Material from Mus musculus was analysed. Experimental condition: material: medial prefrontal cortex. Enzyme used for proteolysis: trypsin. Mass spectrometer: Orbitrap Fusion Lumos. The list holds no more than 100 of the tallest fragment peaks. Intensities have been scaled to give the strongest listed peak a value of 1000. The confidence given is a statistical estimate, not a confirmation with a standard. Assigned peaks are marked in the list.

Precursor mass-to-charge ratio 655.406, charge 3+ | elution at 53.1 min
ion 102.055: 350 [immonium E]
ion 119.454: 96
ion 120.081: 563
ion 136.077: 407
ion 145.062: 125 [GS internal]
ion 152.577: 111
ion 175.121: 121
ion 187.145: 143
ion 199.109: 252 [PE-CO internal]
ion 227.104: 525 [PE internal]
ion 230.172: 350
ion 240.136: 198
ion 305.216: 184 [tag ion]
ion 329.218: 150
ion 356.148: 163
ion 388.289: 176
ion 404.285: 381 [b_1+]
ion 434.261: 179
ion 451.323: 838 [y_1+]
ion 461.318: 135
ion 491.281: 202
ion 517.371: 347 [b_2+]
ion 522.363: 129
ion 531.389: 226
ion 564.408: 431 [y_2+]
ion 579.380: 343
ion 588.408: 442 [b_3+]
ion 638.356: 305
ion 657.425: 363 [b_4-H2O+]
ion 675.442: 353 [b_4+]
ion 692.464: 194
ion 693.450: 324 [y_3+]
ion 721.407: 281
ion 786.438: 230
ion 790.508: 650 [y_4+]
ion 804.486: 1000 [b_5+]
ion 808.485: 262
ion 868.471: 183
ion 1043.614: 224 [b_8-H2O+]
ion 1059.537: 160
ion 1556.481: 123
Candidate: [+304.2071]-VIASELGSLPELK[+304.2071] - 0.99
Modifications: a TMTpro tag on the N-terminus and a TMTpro tag on K13; Source protein: Leucine--tRNA ligase, cytoplasmic (Lars1, Q8BMJ2); Residues: 973-985; Protein's organism: Mus musculus; Observed mass: 1963.196 Da